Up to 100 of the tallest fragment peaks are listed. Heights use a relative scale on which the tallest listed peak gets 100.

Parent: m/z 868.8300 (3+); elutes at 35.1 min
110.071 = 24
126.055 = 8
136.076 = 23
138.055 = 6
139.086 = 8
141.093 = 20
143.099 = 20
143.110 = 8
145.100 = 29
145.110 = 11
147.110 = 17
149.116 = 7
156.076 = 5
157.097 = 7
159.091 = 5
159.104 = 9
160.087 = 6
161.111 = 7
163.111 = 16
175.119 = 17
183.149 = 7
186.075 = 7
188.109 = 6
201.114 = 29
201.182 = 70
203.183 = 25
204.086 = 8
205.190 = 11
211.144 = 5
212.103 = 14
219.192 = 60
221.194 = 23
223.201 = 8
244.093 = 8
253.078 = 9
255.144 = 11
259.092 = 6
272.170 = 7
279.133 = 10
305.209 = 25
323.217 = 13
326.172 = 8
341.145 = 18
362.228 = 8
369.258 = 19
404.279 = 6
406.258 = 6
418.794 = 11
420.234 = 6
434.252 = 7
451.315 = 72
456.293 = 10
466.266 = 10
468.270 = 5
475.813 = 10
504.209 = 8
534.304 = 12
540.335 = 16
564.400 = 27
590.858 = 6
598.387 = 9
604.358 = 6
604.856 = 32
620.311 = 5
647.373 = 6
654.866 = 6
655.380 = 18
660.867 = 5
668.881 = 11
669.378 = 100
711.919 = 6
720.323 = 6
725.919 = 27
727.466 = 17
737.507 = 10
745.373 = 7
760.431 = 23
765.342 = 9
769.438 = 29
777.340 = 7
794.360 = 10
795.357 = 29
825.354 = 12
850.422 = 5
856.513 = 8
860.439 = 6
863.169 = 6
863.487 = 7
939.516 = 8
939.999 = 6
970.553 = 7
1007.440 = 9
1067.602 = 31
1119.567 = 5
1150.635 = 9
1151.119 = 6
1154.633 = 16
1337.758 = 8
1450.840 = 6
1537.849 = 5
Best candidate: (itraq8)-K(itraq8)VNEEEISPNEYLK(itraq8) (confidence 0.99)
PTMs: an iTRAQ 8-plex tag on the N-terminus, an iTRAQ 8-plex tag on K1 and an iTRAQ 8-plex tag on K14; Molecular formula: C95[13C]21H190N27[15N]3O36; Theoretical neutral mass: 2603.4575 Da; Error: +4.1 ppm; Explained intensity: 39%; Taxon: Penaeus vannamei; Precursor neutral mass: 2603.468 Da; Order not shown by the fragments: none
Labelled peaks:
136.076 imm. Y
341.145 int. PNE
369.258 b1++
418.794 b2++
451.315 y1
475.813 b3++
504.209 int. PNEY
534.304 y6++
540.335 b4++
564.400 y2
604.856 b5++
660.867 b6-NH3++
669.378 b6++
725.919 b7++
727.466 y3
737.507 b1
760.431 b8-H2O++
769.438 b8++
856.513 y4
939.516 b11++
970.553 y5
1067.602 y6
1154.633 y7
1337.758 b6
1450.840 b7
1537.849 b8

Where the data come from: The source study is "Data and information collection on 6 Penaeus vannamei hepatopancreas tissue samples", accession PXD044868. This sample is of Penaeus vannamei origin. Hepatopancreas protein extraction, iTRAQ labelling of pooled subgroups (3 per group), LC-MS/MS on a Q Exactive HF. Recorded for this sample: material: hepatopancreas; treatment: white spot syndrome virus infection; time: 12 h post infection. Peptides were generated by digestion with trypsin. MS instrument: Q Exactive HF.